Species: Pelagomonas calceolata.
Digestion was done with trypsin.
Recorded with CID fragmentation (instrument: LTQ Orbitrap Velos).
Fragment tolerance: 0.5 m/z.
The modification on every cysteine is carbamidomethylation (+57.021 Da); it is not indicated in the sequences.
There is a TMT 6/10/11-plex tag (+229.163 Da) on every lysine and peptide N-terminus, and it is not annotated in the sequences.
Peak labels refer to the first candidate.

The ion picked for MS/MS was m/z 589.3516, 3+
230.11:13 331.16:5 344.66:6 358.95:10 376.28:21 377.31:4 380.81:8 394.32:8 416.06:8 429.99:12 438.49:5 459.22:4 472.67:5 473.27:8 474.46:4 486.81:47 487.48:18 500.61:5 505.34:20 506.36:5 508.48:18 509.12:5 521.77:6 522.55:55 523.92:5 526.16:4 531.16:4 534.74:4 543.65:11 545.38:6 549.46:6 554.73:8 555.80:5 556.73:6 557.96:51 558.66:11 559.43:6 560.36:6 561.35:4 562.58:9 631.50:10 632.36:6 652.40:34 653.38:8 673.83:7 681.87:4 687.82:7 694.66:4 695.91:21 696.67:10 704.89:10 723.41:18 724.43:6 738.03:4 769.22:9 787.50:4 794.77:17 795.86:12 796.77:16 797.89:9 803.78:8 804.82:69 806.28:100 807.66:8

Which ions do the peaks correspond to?
- 358.95: b2(2+)
- 376.28: y1
- 377.31: y1 isotope
- 394.32: b3(2+)
- 429.99: b4(2+)
- 486.81: b5(2+)
- 505.34: y2
- 506.36: y2 isotope
- 522.55: b6(2+)
- 557.96: b7(2+)
- 631.50: b8(2+)
- 652.40: y3
- 653.38: y3 isotope
- 704.89: y9(2+)
- 723.41: y4
- 724.43: y4 isotope
- 787.50: b3

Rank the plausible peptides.
EKAANAAFEK - 99%

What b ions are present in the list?
b2, b3, b4, b5, b6, b7 and b8.

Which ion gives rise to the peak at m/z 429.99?
The signal at m/z 429.99 corresponds to b4(2+), namely the first 4 residues (EKAA), charge 2+.

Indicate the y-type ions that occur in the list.
y1, y2, y3, y4 and y9.

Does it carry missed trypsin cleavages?
1, after K2.